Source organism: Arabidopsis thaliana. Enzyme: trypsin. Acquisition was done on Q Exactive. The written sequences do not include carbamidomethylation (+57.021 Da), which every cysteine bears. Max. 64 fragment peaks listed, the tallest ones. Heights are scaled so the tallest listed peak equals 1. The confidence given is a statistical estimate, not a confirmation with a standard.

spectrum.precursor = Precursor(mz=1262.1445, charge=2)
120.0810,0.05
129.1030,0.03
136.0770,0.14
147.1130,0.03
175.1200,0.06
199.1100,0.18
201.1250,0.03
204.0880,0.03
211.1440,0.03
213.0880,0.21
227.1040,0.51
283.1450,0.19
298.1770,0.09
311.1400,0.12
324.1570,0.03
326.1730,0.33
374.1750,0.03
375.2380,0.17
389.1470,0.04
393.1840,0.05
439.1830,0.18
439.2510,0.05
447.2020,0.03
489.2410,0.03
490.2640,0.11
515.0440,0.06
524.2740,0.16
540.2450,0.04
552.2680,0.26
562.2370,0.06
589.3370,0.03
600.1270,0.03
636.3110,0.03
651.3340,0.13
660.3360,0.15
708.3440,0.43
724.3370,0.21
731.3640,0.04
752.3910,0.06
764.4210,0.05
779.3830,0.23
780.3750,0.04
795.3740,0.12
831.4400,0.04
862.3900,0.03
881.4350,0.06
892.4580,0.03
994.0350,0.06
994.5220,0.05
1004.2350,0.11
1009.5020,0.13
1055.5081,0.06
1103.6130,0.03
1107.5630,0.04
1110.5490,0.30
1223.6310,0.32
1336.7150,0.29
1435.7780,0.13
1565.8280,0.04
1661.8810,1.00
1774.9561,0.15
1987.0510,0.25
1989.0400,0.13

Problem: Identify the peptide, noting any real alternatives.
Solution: YFPEPDLPEVILTQEYVDSIR (confidence 0.99)

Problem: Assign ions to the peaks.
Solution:
- 1661.8810: y14
- 227.1040: int PE
- 326.1730: int PDL
- 1223.6310: y10
- 1110.5490: y9
- 1336.7150: y11
- 552.2680: int PEPDL
- 1987.0510: y17
- 213.0880: int PD
- 283.1450: a2
- 199.1100: int PE-CO
- 439.1830: int PEPD
- 375.2380: y3
- 1774.9561: y15
- 660.3360: y11-NH3++
- 136.0770: immonium Y
- 1435.7780: y12
- 1009.5020: y8
- 651.3340: int PDLPEV
- 311.1400: b2
- 490.2640: y4
- 175.1200: y1
- 752.3910: y6
- 994.0350: y17++
- 881.4350: y7
- 120.0810: immonium F
- 831.4400: y14++
- 862.3900: b7
- 211.1440: int LP
- 201.1250: int SI
- 374.1750: int FPE
- 589.3370: y5
- 324.1570: int PEP

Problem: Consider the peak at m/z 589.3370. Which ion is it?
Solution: Identity of m/z 589.3370: y5 - the last 5 residues (VDSIR), charge 1+.

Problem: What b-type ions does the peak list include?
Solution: b2 and b7.

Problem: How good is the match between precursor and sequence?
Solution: By calculation the m/z is 1262.1363, which means an error of +6.5 ppm.

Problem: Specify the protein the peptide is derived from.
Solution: Glutamyl-tRNA(Gln) amidotransferase subunit B, chloroplastic/mitochondrial (GATB, Q9FV81), residues 344 to 364.